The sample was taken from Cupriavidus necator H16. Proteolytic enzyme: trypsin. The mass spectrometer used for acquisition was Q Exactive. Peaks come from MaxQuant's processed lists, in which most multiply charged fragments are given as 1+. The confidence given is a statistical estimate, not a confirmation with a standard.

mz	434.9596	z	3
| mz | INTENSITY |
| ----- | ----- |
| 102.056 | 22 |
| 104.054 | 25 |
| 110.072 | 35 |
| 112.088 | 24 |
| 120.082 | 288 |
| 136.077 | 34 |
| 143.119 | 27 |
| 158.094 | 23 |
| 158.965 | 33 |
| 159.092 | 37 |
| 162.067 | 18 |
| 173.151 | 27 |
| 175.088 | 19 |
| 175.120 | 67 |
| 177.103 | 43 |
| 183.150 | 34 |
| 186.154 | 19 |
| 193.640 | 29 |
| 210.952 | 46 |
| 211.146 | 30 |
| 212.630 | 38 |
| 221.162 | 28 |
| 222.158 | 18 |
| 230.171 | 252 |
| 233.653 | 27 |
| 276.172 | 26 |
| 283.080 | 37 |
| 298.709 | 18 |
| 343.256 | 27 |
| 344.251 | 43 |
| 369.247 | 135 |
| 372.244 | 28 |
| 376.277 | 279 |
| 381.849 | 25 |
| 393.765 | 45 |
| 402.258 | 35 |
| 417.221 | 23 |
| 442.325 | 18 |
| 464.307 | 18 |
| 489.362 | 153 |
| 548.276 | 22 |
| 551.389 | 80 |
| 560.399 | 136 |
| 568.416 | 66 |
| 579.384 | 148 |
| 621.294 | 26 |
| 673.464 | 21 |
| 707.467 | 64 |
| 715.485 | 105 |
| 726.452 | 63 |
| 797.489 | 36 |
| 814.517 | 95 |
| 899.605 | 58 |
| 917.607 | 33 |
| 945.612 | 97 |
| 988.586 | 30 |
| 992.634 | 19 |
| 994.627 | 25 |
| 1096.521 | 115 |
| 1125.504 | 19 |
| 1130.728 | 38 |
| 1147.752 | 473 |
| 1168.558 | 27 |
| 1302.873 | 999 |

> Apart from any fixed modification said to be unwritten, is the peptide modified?
Yes - a TMT 6/10/11-plex tag on the N-terminus and a TMT 6/10/11-plex tag on K7.

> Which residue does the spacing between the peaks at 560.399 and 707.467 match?
Taking the difference yields 147.068, in agreement with phenylalanine (F), residue mass 147.068.

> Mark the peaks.
- 376.28: y1+
- 489.36: y2+
- 560.40: y3+
- 707.47: y4+
- 917.61: y6+
- 193.64: b1++
- 298.71: b3++
- 372.24: b4++
- 814.52: b5+
- 464.31: b6++
- 233.65: b2-NH3++
- 579.38: b3-NH3+
- 726.45: b4-NH3+
- 797.49: b5-NH3+
- 568.42: a3+
- 1302.87: precursor+
- 112.09: R-NH3 immonium
- 120.08: F immonium
- 230.17: cleaved tag

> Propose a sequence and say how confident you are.
(tmt)-RPLFALK(tmt)
Probability correct: 98%

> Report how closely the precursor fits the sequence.
Compared with the calculated m/z (434.9603), the error amounts to -1.5 ppm.

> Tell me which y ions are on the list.
y1, y2, y3, y4 and y6.

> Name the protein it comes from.
Ferritin-like domain-containing protein (H16_B2166, Q0JZ76), residues 239 to 245.